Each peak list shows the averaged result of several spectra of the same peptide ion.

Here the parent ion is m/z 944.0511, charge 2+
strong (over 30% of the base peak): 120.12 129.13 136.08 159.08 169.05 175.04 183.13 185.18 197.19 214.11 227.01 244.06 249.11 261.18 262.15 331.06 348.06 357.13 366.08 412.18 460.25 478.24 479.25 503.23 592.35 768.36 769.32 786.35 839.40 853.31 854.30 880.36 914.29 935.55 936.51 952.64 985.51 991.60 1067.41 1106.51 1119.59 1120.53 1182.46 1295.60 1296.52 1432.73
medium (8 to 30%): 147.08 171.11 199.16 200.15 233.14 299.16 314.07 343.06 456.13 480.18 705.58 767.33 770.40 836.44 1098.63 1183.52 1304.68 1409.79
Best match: KAVLQDIAIVTGAEFLAK, 99%
Modifications: none | Molecular formula: C87H147N21O25 | Bond coverage: 10 of 17 | Stretches of unproven order: K1-A2, Q5-I7, T11-E14, L16-A17
Ions assigned: 120.12 Imm-F; 129.13 y1-H2O; 331.06 y3; 935.55 y9; 839.40 b8; 1119.59 y11; 952.64 b9; 183.13 b2-NH3; 412.18 b4; 768.36 b7; 460.25 y4-H2O; 1120.53 y11 13C; 478.24 y4; 936.51 y9 13C; 200.15 b2; 836.44 y8; 147.08 y1; 299.16 b3; 314.07 y3-NH3; 1409.79 b14; 705.58 b14(2+)

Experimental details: Taxon: Zea mays. For these spectra the fragmentation method was HCD. The fragment scans are low resolution (about ±0.5 m/z).